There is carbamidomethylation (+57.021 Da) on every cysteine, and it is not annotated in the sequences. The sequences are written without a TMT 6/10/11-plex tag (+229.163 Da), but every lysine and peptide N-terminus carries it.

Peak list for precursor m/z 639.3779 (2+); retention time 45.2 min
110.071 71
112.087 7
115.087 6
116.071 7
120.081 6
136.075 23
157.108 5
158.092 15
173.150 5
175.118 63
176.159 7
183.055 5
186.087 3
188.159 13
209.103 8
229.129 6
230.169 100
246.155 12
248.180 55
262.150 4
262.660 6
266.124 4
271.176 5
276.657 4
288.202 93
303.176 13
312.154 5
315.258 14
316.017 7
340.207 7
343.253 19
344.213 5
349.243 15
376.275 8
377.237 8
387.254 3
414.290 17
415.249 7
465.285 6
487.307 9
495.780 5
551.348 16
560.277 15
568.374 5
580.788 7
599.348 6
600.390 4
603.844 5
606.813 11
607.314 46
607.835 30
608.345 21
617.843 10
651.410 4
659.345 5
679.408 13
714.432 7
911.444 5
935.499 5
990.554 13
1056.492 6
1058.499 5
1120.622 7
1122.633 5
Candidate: LAHQPVDLR
Reliability: very strong
PTMs: only the fixed ones | Theoretical neutral mass: 1276.7455 Da | Precursor error: -3.3 ppm | Share of listed intensity explained: 52% | Bond coverage: 6 of 8 | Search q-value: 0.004 | Protein match: Autophagy-related protein 2 homolog B (Atg2b, Q80XK6) | Species: Mus musculus
Identified fragments: 110.071 -> Imm-H, 112.087 -> Imm-R-NH3, 157.108 -> y1-H2O, 158.092 -> y1-NH3, 175.118 -> y1, 230.169 -> intact tag, 271.176 -> y2-NH3, 288.202 -> y2, 312.154 -> PVD internal, 315.258 -> a1, 340.207 -> b4²⁺, 343.253 -> b1, 414.290 -> b2, 495.780 -> b7²⁺, 551.348 -> b3, 599.348 -> y5, 651.410 -> a4, 679.408 -> b4, 935.499 -> y8, 990.554 -> b7

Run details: The sample originates from Mus musculus. Affinity purification of biotin-tagged PI3K p110δ from primary mouse CD4+ T cells, compared with control purifications from BirA-only mice, identifies the p110δ interactome. Purifications from unstimulated and TCR-stimulated cells were compared, and the interactome of naïve CD4+ T cells was compared with that of IL-2-expanded T cell blasts. Three independent experiments were TMT10plex-labelled and pooled. Experimental condition: material: CD4+ T cell blasts; extract: streptavidin affinity purification; mixed: p110δ-AviTag vs control pull-down, unstimulated vs TCR-stimulated. The digesting enzyme was trypsin. Acquired on Q Exactive Plus with HCD.